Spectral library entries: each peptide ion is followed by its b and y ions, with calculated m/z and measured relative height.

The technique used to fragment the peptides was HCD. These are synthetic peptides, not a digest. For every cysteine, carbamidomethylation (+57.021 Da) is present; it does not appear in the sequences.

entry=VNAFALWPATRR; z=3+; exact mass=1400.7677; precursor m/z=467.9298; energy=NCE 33
m/e,int,Annotation
175.119,19.5,y1
214.119,33.8,b2
285.156,10.2,b3
300.682,25.0,y5^2+
331.220,0.8,y2
393.722,23.0,y6^2+
432.268,0.6,y3
450.264,21.8,y7^2+
485.783,72.9,y8^2+
503.305,3.0,y4
559.317,57.4,y9^2+
594.835,100.0,y10^2+
600.358,41.7,y5
651.857,89.5,y11^2+
786.437,9.5,y6
899.521,3.1,y7
970.558,2.9,y8
1117.626,0.5,y9
$$$$

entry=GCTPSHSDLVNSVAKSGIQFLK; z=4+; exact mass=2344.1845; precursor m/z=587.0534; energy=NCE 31
m/e,int,Annotation
147.113,87.7,y1
218.059,46.0,b2
260.197,13.2,y2
268.166,14.4,y4^2+
319.107,7.5,b3
496.300,16.7,y9^2+
589.351,27.7,y11^2+
615.007,23.7,y17^3+
644.018,24.1,y18^3+
646.372,61.8,y12^2+
676.369,88.3,y19^3+
695.906,8.0,y13^2+
710.051,100.0,y20^3+
752.448,17.0,y14^2+
763.395,18.3,y21^3+
792.461,34.7,y7
853.478,24.5,y16^2+
920.556,13.3,y8
965.523,8.5,y18^2+
991.594,23.3,y9
$$$$

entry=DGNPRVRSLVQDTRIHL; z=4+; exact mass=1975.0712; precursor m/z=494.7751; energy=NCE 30
m/e,int,Annotation
132.102,20.8,y1
173.056,0.7,b2
269.161,3.5,y2
287.099,0.5,b3
320.200,100.0,y5^2+
382.245,0.7,y3
398.215,1.5,b7^2+
441.731,0.6,b8^2+
441.743,0.6,y7^2+
479.616,0.6,y12^3+
491.277,1.2,y8^2+
498.273,2.3,b9^2+
532.285,15.9,b14^3+
547.807,5.3,b10^2+
547.819,5.3,y9^2+
564.001,1.3,y14^3+
569.980,9.0,b15^3+
602.015,0.8,y15^3+
611.836,19.4,b11^2+
615.666,46.8,b16^3+
621.022,0.8,y16^3+
639.394,1.3,y5
669.350,91.4,b12^2+
754.421,2.2,y6
882.479,0.8,y7
$$$$

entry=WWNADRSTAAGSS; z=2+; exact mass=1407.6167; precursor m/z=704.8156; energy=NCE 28
m/e,int,Annotation
106.050,16.6,y1
193.082,100.0,y2
321.140,16.8,y4
373.166,29.8,b2
652.294,28.1,b12^2+
922.422,17.5,y10
1036.465,74.1,y11
1088.491,18.9,b9
1159.528,14.6,b10
1222.545,9.1,y12
$$$$

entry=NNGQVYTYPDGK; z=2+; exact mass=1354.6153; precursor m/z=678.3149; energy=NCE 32
m/e,int,Annotation
147.113,2.9,y1
204.134,24.8,y2
229.093,24.6,b2
286.115,16.6,b3
319.161,8.3,y3
414.173,11.0,b4
416.214,100.0,y4
513.242,5.8,b5
564.272,0.8,y10^2+
579.277,25.8,y5
680.325,23.4,y6
843.388,42.5,y7
942.457,22.4,y8
1070.515,3.9,y9
1127.537,11.8,y10
$$$$

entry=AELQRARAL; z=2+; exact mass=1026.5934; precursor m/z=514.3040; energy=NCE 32
m/e,int,Annotation
132.102,8.0,y1
201.087,57.2,b2
203.139,12.3,y2
293.693,2.0,y5^2+
314.171,7.6,b3
357.722,18.3,y6^2+
359.240,5.5,y3
413.238,43.9,b7^2+
414.264,100.0,y7^2+
430.277,19.9,y4
448.757,9.7,b8^2+
478.785,6.8,y8^2+
586.378,2.6,y5
598.331,9.0,b5
669.368,4.5,b6
714.437,3.6,y6
$$$$